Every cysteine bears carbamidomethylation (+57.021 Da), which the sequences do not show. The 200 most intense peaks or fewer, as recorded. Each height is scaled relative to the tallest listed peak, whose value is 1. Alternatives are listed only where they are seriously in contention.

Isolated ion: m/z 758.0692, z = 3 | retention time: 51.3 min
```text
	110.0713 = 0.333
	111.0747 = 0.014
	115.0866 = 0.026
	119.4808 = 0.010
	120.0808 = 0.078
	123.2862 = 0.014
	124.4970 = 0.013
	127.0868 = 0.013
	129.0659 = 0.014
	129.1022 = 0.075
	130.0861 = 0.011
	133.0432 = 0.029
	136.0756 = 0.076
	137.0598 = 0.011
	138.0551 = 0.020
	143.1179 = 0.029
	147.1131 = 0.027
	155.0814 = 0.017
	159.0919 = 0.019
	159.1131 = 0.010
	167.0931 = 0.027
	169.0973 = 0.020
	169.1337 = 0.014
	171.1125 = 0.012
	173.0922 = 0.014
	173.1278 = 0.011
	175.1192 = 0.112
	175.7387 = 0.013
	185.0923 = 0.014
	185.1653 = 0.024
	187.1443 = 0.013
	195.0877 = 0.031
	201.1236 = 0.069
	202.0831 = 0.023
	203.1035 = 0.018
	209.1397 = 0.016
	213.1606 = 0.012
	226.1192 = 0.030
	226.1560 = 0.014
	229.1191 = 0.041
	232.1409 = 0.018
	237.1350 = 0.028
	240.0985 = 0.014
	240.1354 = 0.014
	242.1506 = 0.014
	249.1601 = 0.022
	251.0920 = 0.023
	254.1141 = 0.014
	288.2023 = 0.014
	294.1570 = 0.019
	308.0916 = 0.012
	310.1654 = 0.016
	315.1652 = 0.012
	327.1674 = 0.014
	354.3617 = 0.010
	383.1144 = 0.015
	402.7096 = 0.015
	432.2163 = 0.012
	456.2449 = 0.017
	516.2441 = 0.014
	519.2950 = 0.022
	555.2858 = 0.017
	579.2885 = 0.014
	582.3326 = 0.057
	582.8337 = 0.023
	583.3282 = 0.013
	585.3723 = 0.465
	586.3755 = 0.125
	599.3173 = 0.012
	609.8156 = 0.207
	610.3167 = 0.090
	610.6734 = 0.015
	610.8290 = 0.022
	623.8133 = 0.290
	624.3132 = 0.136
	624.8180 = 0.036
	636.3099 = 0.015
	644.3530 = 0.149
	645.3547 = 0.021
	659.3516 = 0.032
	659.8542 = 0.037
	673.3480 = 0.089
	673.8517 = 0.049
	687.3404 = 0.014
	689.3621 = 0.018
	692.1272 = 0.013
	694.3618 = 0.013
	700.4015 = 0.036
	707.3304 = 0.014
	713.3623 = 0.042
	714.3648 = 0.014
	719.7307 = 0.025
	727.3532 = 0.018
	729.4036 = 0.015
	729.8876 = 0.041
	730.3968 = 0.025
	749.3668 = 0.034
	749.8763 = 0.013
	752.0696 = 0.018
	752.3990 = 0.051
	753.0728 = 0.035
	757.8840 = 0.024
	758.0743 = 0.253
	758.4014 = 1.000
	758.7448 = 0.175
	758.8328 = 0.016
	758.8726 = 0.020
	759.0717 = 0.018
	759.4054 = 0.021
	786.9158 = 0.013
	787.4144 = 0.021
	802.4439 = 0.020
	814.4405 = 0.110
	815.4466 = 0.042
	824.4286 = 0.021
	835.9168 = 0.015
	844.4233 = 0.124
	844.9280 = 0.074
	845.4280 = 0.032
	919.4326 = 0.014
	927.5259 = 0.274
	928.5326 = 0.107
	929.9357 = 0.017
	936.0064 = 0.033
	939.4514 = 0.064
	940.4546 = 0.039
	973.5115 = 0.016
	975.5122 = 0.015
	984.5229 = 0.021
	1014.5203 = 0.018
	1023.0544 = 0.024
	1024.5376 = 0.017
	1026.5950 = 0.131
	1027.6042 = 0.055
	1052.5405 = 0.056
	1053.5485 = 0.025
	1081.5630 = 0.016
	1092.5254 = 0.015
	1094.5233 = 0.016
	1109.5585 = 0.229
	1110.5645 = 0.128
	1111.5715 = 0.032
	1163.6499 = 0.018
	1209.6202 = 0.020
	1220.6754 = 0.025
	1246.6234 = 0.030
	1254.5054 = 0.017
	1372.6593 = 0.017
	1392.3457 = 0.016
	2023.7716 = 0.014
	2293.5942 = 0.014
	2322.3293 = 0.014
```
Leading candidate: DLVDRNPELGHVLNDPSILR, probability 0.99
PTMs: none | Molecular formula: C98H162N30O32 | Calculated monoisotopic mass: 2271.1971 Da | Bond coverage: 14 of 19 | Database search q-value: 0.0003 | Observed mass: 2271.186 Da | Order not fixed by the main ion series: V3-R5, P7-E8, P16-I18
Ions assigned:
110.0713,imm. H
111.0747,imm. H iso1
143.1179,int(LG-CO)
167.0931,int(GH-CO)
171.1125,int(LG)
175.1192,y1
185.0923,int(PS)
185.1653,int(LV-CO)
195.0877,int(GH)
201.1236,a2
209.1397,int(HV-CO)
213.1606,int(LV)
229.1191,b2
237.1350,int(HV)
288.2023,y2
294.1570,int(GHV)
555.2858,b10++
582.3326,y10++
582.8337,y10++ iso1
585.3723,y5
586.3755,y5 iso1
599.3173,b5
623.8133,b11++
624.3132,b11++ iso1
624.8180,b11++ iso2
673.3480,b12++
673.8517,b12++ iso1
700.4015,y6
713.3623,b6
714.3648,b6 iso1
719.7307,y19+++
729.8876,b13++
752.0696,precursor-H2O+++
752.3990,precursor-NH3+++
758.0743,precursor+++
786.9158,b14++
787.4144,b14++ iso1
814.4405,y7
815.4466,y7 iso1
835.9168,b15-NH3++
844.4233,b15++
844.9280,b15++ iso1
845.4280,b15++ iso2
927.5259,y8
928.5326,y8 iso1
939.4514,b8
940.4546,b8 iso1
1024.5376,a9
1026.5950,y9
1027.6042,y9 iso1
1052.5405,b9
1053.5485,b9 iso1
1081.5630,a10
1092.5254,b10-NH3
1109.5585,b10
1110.5645,b10 iso1
1111.5715,b10 iso2
1163.6499,y10
1220.6754,y11
1246.6234,b11

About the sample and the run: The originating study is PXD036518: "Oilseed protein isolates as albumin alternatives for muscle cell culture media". Alkaline extraction (pH 12.5), acid precipitation (pH 4.5), resolubilization at pH 7.2, 3 kDa ultrafiltration; DTT/IAA, S-trap trypsin digestion; nanoLC C18 100-min gradient, Orbitrap Exploris 480 DDA. The sample: organism: Brassica napus; material: rapeseed protein isolate; extract: alkaline extraction, acid precipitation, soluble at pH 7.2, ultrafiltration 3 kDa. The digesting enzyme was trypsin. Instrument and fragmentation method: Orbitrap Exploris 480, HCD.